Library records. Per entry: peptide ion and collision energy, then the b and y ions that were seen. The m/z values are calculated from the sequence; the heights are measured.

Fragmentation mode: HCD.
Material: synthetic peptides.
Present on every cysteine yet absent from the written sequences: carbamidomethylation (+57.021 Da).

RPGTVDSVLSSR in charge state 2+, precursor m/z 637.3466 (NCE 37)
175.119 <47> [y(1)]; 254.161 <20> [b(2)]; 262.151 <7> [y(2)]; 559.296 <13> [y(11)(2+)]; 626.326 <67> [b(6)]; 648.367 <100> [y(6)]; 713.358 <27> [b(7)]; 763.394 <20> [y(7)]; 812.426 <40> [b(8)]; 862.463 <13> [y(8)]
925.510 <20> [b(9)]; 963.511 <7> [y(9)]; 1012.542 <13> [b(10)]; 1020.532 <27> [y(10)]; 1099.574 <13> [b(11)]; 1117.585 <67> [y(11)]

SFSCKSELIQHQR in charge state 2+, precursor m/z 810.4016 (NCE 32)
175.119 <12> [y(1)]; 235.108 <25> [b(2)]; 303.178 <19> [y(2)]; 322.140 <12> [b(3)]; 440.236 <28> [y(3)]; 482.170 <5> [b(4)]; 568.295 <47> [y(4)]; 569.820 <17> [y(9)(2+)]; 610.265 <6> [b(5)]; 649.835 <27> [y(10)(2+)]
681.379 <28> [y(5)]; 693.351 <44> [y(11)(2+)]; 697.297 <10> [b(6)]; 766.886 <8> [y(12)(2+)]; 794.463 <29> [y(6)]; 826.340 <7> [b(7)]; 923.506 <31> [y(7)]; 939.424 <7> [b(8)]; 1010.538 <100> [y(8)]; 1052.508 <9> [b(9)]
1138.633 <28> [y(9)]; 1180.567 <5> [b(10)]; 1298.663 <13> [y(10)]; 1385.695 <17> [y(11)]; 1445.684 <3> [b(12)]

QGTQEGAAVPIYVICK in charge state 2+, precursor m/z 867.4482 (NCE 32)
147.113 <8> [y(1)]; 186.087 <8> [b(2)]; 287.135 <19> [b(3)]; 307.143 <46> [y(2)]; 415.194 <5> [b(4)]; 420.228 <32> [y(3)]; 519.296 <22> [y(4)]; 544.236 <7> [b(5)]; 601.258 <3> [b(6)]; 682.359 <25> [y(5)]
743.332 <7> [b(8)]; 795.443 <3> [y(6)]; 842.400 <8> [b(9)]; 892.496 <100> [y(7)]; 991.565 <20> [y(8)]; 1052.537 <4> [b(11)]; 1062.602 <20> [y(9)]; 1133.639 <7> [y(10)]; 1190.660 <32> [y(11)]; 1319.703 <12> [y(12)]
1447.761 <2> [y(13)]

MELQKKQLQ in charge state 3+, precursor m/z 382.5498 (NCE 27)
147.076 <45> [y(1)]; 260.160 <12> [y(2)]; 261.090 <17> [b(2)]; 322.708 <4> [y(5)(2+)]; 386.737 <7> [y(6)(2+)]; 443.279 <58> [y(7)(2+)]; 500.286 <5> [b(8)(2+)]; 507.801 <100> [y(8)(2+)]; 516.314 <62> [y(4)]; 644.409 <22> [y(5)]
772.468 <8> [y(6)]

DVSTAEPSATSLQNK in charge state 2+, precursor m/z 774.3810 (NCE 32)
215.103 <15> [b(2)]; 261.156 <5> [y(2)]; 302.135 <7> [b(3)]; 389.214 <5> [y(3)]; 473.254 <9> [y(9)(2+)]; 474.219 <5> [b(5)]; 502.298 <4> [y(4)]; 589.330 <7> [y(5)]; 603.262 <3> [b(6)]; 667.333 <2> [y(13)(2+)]
690.378 <8> [y(6)]; 761.415 <4> [y(7)]; 848.447 <5> [y(8)]; 945.500 <100> [y(9)]; 1074.543 <17> [y(10)]; 1145.580 <10> [y(11)]; 1246.627 <3> [y(12)]; 1333.659 <4> [y(13)]

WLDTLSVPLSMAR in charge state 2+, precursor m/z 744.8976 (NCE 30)
175.119 <5> [y(1)]; 246.156 <2> [y(2)]; 300.171 <21> [b(2)]; 337.686 <1> [y(6)(2+)]; 415.198 <12> [b(3)]; 464.229 <3> [y(4)]; 516.245 <11> [b(4)]; 577.313 <1> [y(5)]; 629.329 <4> [b(5)]; 674.365 <100> [y(6)]
773.434 <25> [y(7)]; 860.466 <89> [y(8)]; 973.550 <26> [y(9)]; 1074.598 <28> [y(10)]; 1189.625 <62> [y(11)]; 1302.709 <9> [y(12)]

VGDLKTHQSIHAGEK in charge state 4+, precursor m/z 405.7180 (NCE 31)
147.113 <63> [y(1)]; 157.097 <20> [b(2)]; 271.140 <31> [y(5)(2+)]; 272.124 <9> [b(3)]; 333.177 <29> [y(3)]; 371.198 <11> [y(7)(2+)]; 404.214 <56> [y(4)]; 406.219 <43> [b(11)(3+)]; 435.227 <14> [y(8)(2+)]; 450.249 <76> [y(12)(3+)]
488.592 <16> [y(13)(3+)]; 503.757 <47> [y(9)(2+)]; 507.599 <100> [y(14)(3+)]; 541.273 <67> [y(5)]; 554.281 <76> [y(10)(2+)]; 618.328 <53> [y(11)(2+)]; 654.357 <25> [y(6)]; 674.870 <39> [y(12)(2+)]; 741.389 <58> [y(7)]; 869.448 <24> [y(8)]

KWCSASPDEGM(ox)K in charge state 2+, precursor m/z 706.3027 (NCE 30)
147.113 <24> [y(1)]; 294.148 <15> [y(2)]; 315.182 <36> [b(2)]; 351.170 <42> [y(3)]; 475.212 <27> [b(3)]; 480.212 <67> [y(4)]; 562.244 <9> [b(4)]; 595.239 <5> [y(5)]; 633.281 <21> [b(5)]; 692.292 <86> [y(6)]
720.313 <45> [b(6)]; 779.324 <48> [y(7)]; 850.361 <26> [y(8)]; 932.393 <61> [b(8)]; 937.393 <62> [y(9)]; 1061.436 <27> [b(9)]; 1097.424 <100> [y(10)]; 1118.457 <9> [b(10)]; 1265.493 <6> [b(11)]; 1283.503 <65> [y(11)]

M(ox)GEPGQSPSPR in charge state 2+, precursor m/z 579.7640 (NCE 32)
205.064 <29> [b(2)]; 272.172 <2> [y(2)]; 334.107 <36> [b(3)]; 413.214 <13> [y(8)(2+)]; 456.257 <7> [y(4)]; 543.289 <9> [y(5)]; 671.347 <2> [y(6)]; 728.369 <5> [y(7)]; 825.421 <100> [y(8)]; 954.464 <2> [y(9)]
1011.485 <3> [y(10)]